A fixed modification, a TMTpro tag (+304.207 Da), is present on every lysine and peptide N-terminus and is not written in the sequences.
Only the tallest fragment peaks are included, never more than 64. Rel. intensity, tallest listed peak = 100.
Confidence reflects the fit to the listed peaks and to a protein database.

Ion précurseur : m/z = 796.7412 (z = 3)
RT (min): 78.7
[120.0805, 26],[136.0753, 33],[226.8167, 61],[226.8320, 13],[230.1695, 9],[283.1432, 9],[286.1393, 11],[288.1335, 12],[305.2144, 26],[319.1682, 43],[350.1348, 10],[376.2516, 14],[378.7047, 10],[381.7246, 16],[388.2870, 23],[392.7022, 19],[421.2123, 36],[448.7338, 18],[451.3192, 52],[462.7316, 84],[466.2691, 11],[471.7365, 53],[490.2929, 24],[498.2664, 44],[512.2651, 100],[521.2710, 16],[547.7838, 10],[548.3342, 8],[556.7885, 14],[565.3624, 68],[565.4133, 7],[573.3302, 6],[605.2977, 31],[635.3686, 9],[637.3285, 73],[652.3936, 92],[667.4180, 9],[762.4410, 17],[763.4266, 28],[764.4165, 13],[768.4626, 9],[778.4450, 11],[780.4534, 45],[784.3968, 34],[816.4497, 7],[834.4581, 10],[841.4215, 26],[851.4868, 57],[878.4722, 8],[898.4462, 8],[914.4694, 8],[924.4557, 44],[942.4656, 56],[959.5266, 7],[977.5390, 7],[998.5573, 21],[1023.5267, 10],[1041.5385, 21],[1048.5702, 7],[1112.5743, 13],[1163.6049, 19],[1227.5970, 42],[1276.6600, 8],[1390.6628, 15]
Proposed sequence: ANM(ox)FGTVADYFAQSNK
Certainty: firm, 99%
Mods: oxidation on M3
Theoretical neutral mass: 2387.2077 Da
Explained peaks: 451.3192 -> y1, 565.3624 -> y2, 652.3936 -> y3, 780.4534 -> y4, 851.4868 -> y5, 998.5573 -> y6, 376.2516 -> b1, 490.2929 -> b2, 637.3285 -> b3, 784.3968 -> b4, 841.4215 -> b5, 942.4656 -> b6, 1041.5385 -> b7, 1112.5743 -> b8, 1227.5970 -> b9, 1390.6628 -> b10, 548.3342 -> y2-NH3, 635.3686 -> y3-NH3, 762.4410 -> y4-H2O, 763.4266 -> y4-NH3, 381.7246 -> y4-H2O++, 834.4581 -> y5-NH3, 573.3302 -> b3-CH4SO, 878.4722 -> b6-CH4SO, 924.4557 -> b6-H2O, 977.5390 -> b7-CH4SO, 1023.5267 -> b7-H2O, 1048.5702 -> b8-CH4SO, 1163.6049 -> b9-CH4SO, 914.4694 -> a6, 286.1393 -> int VAD, 350.1348 -> int ADY, 120.0805 -> imm. F, 136.0753 -> imm. Y, 305.2144 -> intact tag

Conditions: Protease used: trypsin. Data acquired on Orbitrap Fusion Lumos.